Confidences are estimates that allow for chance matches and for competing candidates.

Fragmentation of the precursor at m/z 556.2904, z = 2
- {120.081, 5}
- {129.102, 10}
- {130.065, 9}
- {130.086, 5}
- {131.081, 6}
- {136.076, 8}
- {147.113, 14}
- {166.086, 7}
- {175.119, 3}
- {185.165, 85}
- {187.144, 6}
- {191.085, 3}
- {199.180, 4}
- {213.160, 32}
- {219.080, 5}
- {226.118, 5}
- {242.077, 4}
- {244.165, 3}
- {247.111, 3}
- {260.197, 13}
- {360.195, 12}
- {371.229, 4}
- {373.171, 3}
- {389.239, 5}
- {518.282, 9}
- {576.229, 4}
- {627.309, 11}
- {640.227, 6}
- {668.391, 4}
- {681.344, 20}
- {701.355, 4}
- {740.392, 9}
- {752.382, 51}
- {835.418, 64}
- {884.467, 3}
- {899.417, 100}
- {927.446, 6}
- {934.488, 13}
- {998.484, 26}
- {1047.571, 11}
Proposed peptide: LVM(+15.99)AYEELK
Reliability: fair
Measured neutral mass: 1110.566 Da
Peaks accounted for:
ion	m/z
y1-18	129.102
y1-17	130.086
imm(Y)	136.076
y1	147.113
a2	185.165
int M(+15.99)A-28	191.085
b2	213.160
int M(+15.99)A	219.080
int VM(+15.99)	247.111
y2	260.197
b3	360.195
y3-18	371.229
y3	389.239
y4	518.282
y5	681.344
y6	752.382
y7-64	835.418
y7	899.417
y8-64	934.488
y8	998.484

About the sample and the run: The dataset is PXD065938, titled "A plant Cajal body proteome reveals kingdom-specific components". Species: Nicotiana benthamiana. Recorded for this sample: material: leaf nuclear fractions and isolated Cajal bodies; extract: fluorescence-activated sorted nuclei and particles, crosslink reversed; method: label-free, Orbitrap Exploris 480, top20 HCD; pooled peak list. Peptides were generated by digestion with trypsin. Charge deconvolution was applied to those fragments whose charge was readable.